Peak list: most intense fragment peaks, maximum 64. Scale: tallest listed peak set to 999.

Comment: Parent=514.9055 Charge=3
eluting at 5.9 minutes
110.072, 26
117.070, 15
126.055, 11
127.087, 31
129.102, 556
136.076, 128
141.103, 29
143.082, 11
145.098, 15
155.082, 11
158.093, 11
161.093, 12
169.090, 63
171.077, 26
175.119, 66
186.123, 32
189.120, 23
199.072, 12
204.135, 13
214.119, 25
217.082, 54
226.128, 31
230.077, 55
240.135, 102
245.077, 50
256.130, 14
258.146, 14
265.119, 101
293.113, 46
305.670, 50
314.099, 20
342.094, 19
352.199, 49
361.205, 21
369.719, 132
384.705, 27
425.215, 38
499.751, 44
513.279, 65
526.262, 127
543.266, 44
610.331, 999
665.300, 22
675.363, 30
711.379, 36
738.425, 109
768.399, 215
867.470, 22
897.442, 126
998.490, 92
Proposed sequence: VNDESTEGK(cam)TSYR
Confidence: strong, 90%
Mods: carbamidomethylation on K9; Formula: C62H99N19O27; Intensity explained: 27%; Cleavages seen: 9 of 12; Observed mass: 1541.695 Da; Order taken from the database: V1-N2, D3-E4, S11-Y12
Fragment assignments: 175.119 (y1) | 425.215 (y3) | 526.262 (y4) | 711.379 (y5) | 768.399 (y6) | 384.705 (y6++) | 897.442 (y7) | 998.490 (y8) | 499.751 (y8++) | 543.266 (y9++) | 665.300 (y11++) | 214.119 (b2) | 158.093 (y1-NH3) | 186.123 (a2) | 136.076 (immonium Y)

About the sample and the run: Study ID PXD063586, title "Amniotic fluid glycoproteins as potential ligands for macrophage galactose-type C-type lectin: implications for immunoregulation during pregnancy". The material is from Homo sapiens. Sample details: material: amniotic fluid. The protease here was trypsin. Instrument for these spectra: Orbitrap Exploris 480.